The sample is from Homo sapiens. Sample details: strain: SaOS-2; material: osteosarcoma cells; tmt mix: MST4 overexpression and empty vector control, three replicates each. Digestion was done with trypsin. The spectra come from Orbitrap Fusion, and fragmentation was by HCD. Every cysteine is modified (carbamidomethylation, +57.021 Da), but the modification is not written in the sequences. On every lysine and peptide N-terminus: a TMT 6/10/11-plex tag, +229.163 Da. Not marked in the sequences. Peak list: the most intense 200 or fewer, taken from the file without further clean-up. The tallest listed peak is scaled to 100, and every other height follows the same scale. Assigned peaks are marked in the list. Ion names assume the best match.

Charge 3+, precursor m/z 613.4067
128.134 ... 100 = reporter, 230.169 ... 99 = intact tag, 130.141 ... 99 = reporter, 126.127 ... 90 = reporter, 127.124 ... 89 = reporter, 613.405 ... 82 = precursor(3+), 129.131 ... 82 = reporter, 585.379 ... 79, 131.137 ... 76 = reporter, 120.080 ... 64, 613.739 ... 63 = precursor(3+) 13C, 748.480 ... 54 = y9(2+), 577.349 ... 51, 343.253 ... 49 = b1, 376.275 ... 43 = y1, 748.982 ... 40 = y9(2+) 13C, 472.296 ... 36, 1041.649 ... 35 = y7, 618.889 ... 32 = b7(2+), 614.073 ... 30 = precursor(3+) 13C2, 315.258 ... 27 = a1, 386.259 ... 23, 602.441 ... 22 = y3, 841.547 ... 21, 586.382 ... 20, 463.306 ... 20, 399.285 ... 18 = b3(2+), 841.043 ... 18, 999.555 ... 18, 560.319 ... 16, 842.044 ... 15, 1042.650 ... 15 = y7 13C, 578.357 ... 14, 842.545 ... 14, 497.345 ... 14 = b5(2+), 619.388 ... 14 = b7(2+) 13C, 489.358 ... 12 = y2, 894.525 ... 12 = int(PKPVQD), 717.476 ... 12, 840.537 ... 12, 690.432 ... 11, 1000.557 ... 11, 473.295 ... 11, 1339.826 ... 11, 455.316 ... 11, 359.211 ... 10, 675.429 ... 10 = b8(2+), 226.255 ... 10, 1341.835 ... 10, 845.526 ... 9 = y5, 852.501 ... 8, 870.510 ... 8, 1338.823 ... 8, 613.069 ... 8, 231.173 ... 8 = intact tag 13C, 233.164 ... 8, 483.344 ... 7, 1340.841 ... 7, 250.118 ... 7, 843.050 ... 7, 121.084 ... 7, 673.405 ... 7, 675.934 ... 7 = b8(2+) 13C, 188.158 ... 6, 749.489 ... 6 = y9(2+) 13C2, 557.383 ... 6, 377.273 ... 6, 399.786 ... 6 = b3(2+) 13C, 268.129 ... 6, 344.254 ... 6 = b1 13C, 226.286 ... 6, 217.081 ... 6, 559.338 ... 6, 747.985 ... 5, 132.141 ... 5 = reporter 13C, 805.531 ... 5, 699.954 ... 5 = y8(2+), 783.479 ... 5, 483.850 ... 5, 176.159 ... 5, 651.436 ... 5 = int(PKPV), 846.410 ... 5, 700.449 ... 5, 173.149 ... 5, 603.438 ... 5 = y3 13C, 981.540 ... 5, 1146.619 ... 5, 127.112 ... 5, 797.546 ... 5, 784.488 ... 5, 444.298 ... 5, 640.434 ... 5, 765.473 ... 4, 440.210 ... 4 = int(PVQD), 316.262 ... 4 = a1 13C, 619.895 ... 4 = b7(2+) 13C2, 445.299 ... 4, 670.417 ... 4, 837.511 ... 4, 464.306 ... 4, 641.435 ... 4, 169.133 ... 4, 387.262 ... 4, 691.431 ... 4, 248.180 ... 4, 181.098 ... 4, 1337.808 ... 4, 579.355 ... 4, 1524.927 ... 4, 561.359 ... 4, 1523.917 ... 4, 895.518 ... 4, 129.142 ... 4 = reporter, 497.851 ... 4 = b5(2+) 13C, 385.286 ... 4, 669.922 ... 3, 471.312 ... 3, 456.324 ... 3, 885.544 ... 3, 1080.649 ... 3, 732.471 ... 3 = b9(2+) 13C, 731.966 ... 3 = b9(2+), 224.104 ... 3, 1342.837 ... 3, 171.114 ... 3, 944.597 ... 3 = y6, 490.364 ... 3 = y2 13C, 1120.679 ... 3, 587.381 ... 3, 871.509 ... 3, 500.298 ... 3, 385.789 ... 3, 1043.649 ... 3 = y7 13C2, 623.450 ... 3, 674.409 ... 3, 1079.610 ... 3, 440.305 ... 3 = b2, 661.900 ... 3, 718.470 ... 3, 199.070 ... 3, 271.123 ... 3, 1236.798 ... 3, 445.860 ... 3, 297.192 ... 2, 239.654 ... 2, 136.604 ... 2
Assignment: LPKPVQDLIK
Match probability: 0.99
Other contenders: none in contention
Modified residues: only the fixed ones; Calculated monoisotopic mass: 1837.2009 Da; Protein match: Poly [ADP-ribose] polymerase 1 (PARP1, P09874); Organism: Homo sapiens; Neutral mass: 1837.198 Da